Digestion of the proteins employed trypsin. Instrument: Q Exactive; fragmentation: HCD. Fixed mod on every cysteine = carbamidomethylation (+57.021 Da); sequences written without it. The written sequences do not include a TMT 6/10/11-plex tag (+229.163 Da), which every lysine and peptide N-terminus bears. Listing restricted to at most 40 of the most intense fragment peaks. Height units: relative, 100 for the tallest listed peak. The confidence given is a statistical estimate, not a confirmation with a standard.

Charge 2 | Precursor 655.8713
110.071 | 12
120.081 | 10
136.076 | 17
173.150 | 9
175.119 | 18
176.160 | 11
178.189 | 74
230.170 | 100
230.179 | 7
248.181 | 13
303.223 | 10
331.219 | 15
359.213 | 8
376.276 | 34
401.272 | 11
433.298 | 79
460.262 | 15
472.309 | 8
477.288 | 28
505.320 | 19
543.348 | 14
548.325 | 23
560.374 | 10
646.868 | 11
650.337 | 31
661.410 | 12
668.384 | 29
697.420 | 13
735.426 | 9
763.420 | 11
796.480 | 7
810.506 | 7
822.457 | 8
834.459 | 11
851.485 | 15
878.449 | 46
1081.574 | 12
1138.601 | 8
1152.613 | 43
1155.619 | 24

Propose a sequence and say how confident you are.
TEW(+3.99)LDGK
Estimated probability: 90%

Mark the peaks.
cleaved tag 230.170, a1 303.223, b1 331.219, y1 376.276, y2 433.298, b2 460.262, y3 548.325, precursor-H2O²⁺ 646.868, b3 650.337, y4 661.410, a4 735.426, b4 763.420, y5-NH3 834.459, y5 851.485, b5 878.449

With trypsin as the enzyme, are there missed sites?
No, none.

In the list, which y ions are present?
y1, y2, y3, y4 and y5.

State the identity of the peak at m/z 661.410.
The peak at m/z 661.410 is y4: the last 4 residues (LDGK), charge 1+.